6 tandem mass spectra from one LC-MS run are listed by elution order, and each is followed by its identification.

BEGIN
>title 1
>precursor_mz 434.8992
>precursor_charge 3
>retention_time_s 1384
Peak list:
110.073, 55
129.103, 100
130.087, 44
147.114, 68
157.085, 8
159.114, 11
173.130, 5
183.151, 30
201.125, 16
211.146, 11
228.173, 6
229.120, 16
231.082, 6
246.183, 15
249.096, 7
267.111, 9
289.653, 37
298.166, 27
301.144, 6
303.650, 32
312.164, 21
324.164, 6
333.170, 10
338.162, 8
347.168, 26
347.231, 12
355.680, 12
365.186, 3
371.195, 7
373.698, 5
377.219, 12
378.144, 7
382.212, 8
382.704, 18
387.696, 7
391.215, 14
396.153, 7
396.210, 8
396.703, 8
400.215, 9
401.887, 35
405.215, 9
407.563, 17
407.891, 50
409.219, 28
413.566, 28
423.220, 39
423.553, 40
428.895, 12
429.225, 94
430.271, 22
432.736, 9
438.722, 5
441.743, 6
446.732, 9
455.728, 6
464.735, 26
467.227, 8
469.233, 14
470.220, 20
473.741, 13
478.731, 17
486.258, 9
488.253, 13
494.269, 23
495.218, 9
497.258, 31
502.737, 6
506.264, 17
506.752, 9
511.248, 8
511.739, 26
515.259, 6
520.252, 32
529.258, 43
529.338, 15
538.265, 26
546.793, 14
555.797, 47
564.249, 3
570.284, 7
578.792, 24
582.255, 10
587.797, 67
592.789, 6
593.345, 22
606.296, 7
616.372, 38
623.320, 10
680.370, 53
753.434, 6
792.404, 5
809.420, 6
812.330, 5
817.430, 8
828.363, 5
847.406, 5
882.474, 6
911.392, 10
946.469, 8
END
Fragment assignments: 129.103 -> y1-H2O | 429.225 -> precursor-NH3^3 | 147.114 -> y1 | 587.797 -> y10^2 | 110.073 -> imm(H) | 680.370 -> y6 | 555.797 -> y10-CH4SO^2 | 130.087 -> y1-NH3 | 529.258 -> b9^2 | 616.372 -> y6-CH4SO | 520.252 -> b9-H2O^2 | 303.650 -> b5-NH3^2 | 409.219 -> y7^2 | 413.566 -> precursor-CH4SO^3 | 347.168 -> b6-NH3^2 | 538.265 -> y9^2 | 464.735 -> y8-H2O^2 | 578.792 -> b10^2 | 494.269 -> y4 | 430.271 -> y4-CH4SO | 312.164 -> b5^2 | 470.220 -> b8-NH3^2 | 478.731 -> b8^2 | 506.264 -> y9-CH4SO^2 | 201.125 -> int. TV | 229.120 -> int. VE | 246.183 -> y2 | 529.338 -> y5-CH4SO | 469.233 -> b4-NH3 | 473.741 -> y8^2 | 428.895 -> precursor-H2O^3 | 355.680 -> b6^2 | 347.231 -> y3 | 377.219 -> y7-CH4SO^2 | 211.146 -> b2-NH3 | 623.320 -> b5 | 405.215 -> b7^2 | 486.258 -> b4 | 267.111 -> int. EH | 400.215 -> y7-H2O^2 | 817.430 -> y7 | 946.469 -> y8 | 396.210 -> b7-H2O^2 | 396.703 -> b7-NH3^2 | 606.296 -> b5-NH3 | 396.153 -> int. EEH | 570.284 -> b10-NH3^2 | 378.144 -> int. EEH-H2O | 809.420 -> b7 | 441.743 -> y8-CH4SO^2 | 753.434 -> y7-CH4SO | 882.474 -> y8-CH4SO | 228.173 -> b2 | 173.130 -> int. TV-CO
Call: KVEEHSVM(ox)TVK (confidence 0.99)

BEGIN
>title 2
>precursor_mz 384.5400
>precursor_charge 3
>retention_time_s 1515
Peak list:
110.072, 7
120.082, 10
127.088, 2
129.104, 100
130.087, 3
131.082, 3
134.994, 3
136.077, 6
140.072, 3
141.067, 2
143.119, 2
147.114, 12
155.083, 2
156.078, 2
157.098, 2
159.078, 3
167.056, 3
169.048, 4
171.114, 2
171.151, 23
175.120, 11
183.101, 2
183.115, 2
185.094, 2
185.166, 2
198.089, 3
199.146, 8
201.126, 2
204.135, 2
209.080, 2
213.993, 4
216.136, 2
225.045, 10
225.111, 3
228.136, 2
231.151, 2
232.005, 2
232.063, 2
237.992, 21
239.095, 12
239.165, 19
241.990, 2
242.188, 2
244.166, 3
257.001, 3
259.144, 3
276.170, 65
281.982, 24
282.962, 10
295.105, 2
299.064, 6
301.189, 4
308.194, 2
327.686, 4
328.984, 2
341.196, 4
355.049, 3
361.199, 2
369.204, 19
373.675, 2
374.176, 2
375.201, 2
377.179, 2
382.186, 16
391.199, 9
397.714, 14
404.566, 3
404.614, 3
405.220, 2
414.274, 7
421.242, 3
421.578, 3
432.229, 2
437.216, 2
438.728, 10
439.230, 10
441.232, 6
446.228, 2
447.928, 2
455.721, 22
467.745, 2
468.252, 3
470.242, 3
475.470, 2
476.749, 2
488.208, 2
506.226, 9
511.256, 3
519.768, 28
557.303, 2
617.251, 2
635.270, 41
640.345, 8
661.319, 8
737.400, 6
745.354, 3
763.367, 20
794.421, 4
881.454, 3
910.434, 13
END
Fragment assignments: 276.170 -> y2 | 635.270 -> y5 | 519.768 -> y8^2 | 455.721 -> y7^2 | 763.367 -> y6 | 382.186 -> y6^2 | 910.434 -> y7 | 175.120 -> y1 | 439.230 -> b7^2 13C | 120.082 -> imm(F) | 438.728 -> b7^2 | 506.226 -> y4 | 391.199 -> y3 | 745.354 -> y6-H2O | 259.144 -> y2-NH3 | 511.256 -> y8-NH3^2 | 405.220 -> int. FKE | 242.188 -> b2 | 373.675 -> y6-NH3^2
Call: LKFKEDDTR (confidence 0.90)

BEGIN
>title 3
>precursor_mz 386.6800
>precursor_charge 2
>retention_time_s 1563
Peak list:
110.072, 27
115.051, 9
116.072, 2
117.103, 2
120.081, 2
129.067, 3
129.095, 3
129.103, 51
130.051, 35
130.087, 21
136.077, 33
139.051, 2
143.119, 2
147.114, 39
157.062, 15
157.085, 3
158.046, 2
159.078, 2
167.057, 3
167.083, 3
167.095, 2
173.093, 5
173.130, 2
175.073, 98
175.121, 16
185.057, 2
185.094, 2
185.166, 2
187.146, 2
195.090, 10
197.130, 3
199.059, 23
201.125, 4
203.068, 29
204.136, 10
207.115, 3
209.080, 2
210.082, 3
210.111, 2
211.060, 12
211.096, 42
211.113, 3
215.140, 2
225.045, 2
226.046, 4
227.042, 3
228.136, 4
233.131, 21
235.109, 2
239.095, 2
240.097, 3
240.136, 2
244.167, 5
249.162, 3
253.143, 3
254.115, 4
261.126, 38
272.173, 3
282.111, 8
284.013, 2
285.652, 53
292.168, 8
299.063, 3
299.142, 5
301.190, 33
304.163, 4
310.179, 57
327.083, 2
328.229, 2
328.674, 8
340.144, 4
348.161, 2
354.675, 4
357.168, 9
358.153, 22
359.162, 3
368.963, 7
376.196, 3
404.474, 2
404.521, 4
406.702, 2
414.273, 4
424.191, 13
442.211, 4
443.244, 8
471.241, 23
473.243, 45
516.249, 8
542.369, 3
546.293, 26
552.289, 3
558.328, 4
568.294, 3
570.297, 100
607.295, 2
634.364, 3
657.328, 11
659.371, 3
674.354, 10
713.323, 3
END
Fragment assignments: 570.297 -> y4 | 175.073 -> a2 | 310.179 -> y2 | 285.652 -> y4^2 | 129.103 -> y1-H2O | 473.243 -> y3 | 147.114 -> y1 | 261.126 -> int. PY | 136.077 -> imm(Y) | 203.068 -> b2 | 233.131 -> int. PY-CO | 130.087 -> y1-NH3 | 424.191 -> int. PYY | 657.328 -> y5 | 282.111 -> b3-H2O | 292.168 -> y2-H2O | 167.083 -> int. SP-H2O | 552.289 -> y4-H2O | 348.161 -> int. SPY | 185.057 -> b2-H2O | 185.094 -> int. SP
Call: DSPYYK (confidence 0.90)

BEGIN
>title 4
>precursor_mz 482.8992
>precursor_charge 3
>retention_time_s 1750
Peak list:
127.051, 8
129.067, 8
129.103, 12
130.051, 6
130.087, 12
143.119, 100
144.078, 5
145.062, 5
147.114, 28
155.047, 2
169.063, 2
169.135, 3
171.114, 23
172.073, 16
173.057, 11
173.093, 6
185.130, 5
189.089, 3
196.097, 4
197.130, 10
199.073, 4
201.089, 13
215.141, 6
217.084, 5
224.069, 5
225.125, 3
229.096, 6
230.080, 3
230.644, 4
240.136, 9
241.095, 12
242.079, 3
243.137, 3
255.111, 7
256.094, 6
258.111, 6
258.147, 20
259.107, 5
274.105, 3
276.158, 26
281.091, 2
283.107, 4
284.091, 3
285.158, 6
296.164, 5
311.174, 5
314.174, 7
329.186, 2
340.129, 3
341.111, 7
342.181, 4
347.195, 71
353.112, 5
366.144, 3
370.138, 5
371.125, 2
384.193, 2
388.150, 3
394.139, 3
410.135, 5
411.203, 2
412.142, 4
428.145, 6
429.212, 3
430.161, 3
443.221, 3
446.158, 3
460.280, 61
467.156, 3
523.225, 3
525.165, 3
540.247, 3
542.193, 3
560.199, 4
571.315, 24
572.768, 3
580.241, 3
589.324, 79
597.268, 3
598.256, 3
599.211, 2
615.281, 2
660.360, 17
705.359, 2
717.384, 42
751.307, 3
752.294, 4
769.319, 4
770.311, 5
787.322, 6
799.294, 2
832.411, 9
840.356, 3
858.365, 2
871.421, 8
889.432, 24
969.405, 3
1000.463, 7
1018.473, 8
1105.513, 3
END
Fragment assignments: 143.119 -> a2 | 589.324 -> y5 | 347.195 -> y3 | 460.280 -> y4 | 717.384 -> y7 | 147.114 -> y1 | 276.158 -> y2 | 571.315 -> y5-H2O | 889.432 -> y9 | 171.114 -> b2 | 258.147 -> y2-H2O | 660.360 -> y6 | 172.073 -> int. NG | 201.089 -> int. AE | 241.095 -> int. NGS-H2O | 130.087 -> y1-NH3 | 129.103 -> y1-H2O | 173.057 -> int. GD | 832.411 -> y8 | 871.421 -> y9-H2O | 127.051 -> int. GS-H2O | 129.067 -> int. GA | 1018.473 -> y10 | 314.174 -> int. AEI | 1000.463 -> y10-H2O | 787.322 -> b9 | 285.158 -> b3 | 173.093 -> int. AE-CO | 256.094 -> int. GSE-H2O | 215.141 -> int. EI-CO | 258.111 -> int. GAE | 145.062 -> int. GS | 259.107 -> int. NGS | 296.164 -> int. AEI-H2O | 217.084 -> int. SE | 185.130 -> int. IA | 144.078 -> int. NG-CO | 199.073 -> int. SE-H2O | 342.181 -> b4 | 230.644 -> y4^2 | 769.319 -> b9-H2O | 243.137 -> int. EI | 230.080 -> int. GDG | 443.221 -> int. EIAE | 274.105 -> int. GSE | 597.268 -> b7-H2O | 189.089 -> int. SE-CO | 388.150 -> int. NGSE | 1105.513 -> y11 | 840.356 -> b10-H2O | 540.247 -> b6-H2O | 598.256 -> b7-NH3 | 969.405 -> b11-H2O | 572.768 -> y12-H2O^2 | 429.212 -> b5 | 225.125 -> int. EI-H2O | 411.203 -> b5-H2O | 858.365 -> b10 | 615.281 -> b7 | 329.186 -> y3-H2O
Call: GINGSEGDGAEIAEK (confidence 0.99)

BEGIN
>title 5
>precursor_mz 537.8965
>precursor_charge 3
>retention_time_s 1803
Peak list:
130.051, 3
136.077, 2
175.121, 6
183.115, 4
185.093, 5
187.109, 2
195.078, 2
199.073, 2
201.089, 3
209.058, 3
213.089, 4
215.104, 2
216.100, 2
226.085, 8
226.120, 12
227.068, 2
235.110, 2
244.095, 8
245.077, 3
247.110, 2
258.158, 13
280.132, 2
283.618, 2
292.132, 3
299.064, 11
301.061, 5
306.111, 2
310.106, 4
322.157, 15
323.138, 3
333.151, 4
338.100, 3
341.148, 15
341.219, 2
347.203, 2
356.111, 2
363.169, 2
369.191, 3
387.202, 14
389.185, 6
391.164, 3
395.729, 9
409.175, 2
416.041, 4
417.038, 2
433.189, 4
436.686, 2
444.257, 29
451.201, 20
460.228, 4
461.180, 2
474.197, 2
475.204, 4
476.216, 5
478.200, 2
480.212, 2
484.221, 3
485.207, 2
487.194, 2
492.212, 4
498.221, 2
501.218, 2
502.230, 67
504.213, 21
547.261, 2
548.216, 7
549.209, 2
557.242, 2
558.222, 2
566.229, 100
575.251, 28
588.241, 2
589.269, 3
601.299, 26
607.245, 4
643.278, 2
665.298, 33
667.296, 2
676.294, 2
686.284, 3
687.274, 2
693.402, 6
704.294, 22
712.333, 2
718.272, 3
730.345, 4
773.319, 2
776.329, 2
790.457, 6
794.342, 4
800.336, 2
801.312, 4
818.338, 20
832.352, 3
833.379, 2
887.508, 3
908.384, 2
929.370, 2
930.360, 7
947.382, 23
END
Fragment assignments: 566.229 -> y4 | 502.230 -> y4-CH4SO | 665.298 -> y5 | 575.251 -> b5 | 601.299 -> y5-CH4SO | 947.382 -> b8 | 704.294 -> b6 | 504.213 -> b4 | 451.201 -> y3 | 818.338 -> b7 | 341.148 -> b3 | 322.157 -> y2 | 387.202 -> y3-CH4SO | 258.158 -> y2-CH4SO | 226.120 -> int. PQ | 226.085 -> int. EN-H2O | 244.095 -> int. EN | 548.216 -> y4-H2O | 930.360 -> b8-NH3 | 175.121 -> y1 | 389.185 -> int. PQY | 185.093 -> a2 | 476.216 -> a4 | 801.312 -> b7-NH3 | 433.189 -> y3-H2O | 492.212 -> int. QYAE | 794.342 -> y6 | 730.345 -> y6-CH4SO | 213.089 -> b2 | 333.151 -> y5^2 | 323.138 -> b3-H2O | 245.077 -> int. DE | 686.284 -> b6-H2O | 201.089 -> int. AE | 292.132 -> int. QY | 589.269 -> int. PQYAE | 558.222 -> b5-NH3 | 929.370 -> b8-H2O | 136.077 -> imm(Y) | 235.110 -> int. YA | 215.104 -> int. VD | 187.109 -> int. VD-CO | 216.100 -> int. EN-CO | 195.078 -> b2-H2O | 283.618 -> y4^2 | 478.200 -> int. YAEN | 908.384 -> y7 | 776.329 -> y6-H2O | 557.242 -> b5-H2O | 687.274 -> b6-NH3 | 227.068 -> int. DE-H2O | 363.169 -> int. QYA
Call: DPQYAENEVDEM(ox)R (confidence 0.99)

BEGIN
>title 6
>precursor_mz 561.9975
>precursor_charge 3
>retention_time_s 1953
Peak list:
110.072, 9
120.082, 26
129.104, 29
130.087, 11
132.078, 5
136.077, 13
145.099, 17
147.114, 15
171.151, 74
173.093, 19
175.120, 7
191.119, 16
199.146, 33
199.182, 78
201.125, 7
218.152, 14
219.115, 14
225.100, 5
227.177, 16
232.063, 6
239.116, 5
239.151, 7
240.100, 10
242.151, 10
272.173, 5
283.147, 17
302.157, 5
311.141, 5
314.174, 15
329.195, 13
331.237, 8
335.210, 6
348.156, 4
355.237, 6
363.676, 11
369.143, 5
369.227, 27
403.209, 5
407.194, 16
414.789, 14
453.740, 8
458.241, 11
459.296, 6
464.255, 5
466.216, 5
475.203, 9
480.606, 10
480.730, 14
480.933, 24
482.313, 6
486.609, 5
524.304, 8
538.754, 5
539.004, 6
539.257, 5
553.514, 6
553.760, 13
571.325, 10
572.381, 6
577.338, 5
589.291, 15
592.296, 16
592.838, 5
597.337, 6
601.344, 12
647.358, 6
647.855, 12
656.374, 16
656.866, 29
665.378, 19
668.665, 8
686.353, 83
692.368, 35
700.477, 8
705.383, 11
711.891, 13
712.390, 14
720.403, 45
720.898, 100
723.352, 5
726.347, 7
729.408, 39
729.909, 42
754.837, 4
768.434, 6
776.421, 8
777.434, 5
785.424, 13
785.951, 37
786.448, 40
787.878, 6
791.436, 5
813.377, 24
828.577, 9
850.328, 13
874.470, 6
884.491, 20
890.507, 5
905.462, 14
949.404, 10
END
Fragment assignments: 720.898 -> y12-NH3^2 | 199.182 -> a2 | 720.403 -> y12-H2O^2 | 729.909 -> y12^2 13C | 786.448 -> y13^2 13C | 729.408 -> y12^2 | 785.951 -> y13^2 | 129.104 -> y1-H2O | 656.866 -> y11-NH3^2 | 665.378 -> y11^2 | 656.374 -> y11-H2O^2 | 227.177 -> b2 | 147.114 -> y1 | 414.789 -> y7^2 | 218.152 -> y2 | 601.344 -> y10^2 | 130.087 -> y1-NH3 | 828.577 -> y7 | 524.304 -> y13^3 | 700.477 -> y6 | 331.237 -> y3 | 201.125 -> y2-NH3 | 572.381 -> y5 | 459.296 -> y4 | 355.237 -> b3 | 486.609 -> y12^3 | 592.838 -> y10-NH3^2 | 777.434 -> y13-NH3^2
Call: LLQQEEDKKIQLAK (confidence 0.99)

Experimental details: The sample comes from Homo sapiens. Proteolysis: trypsin. Dissociation method: HCD.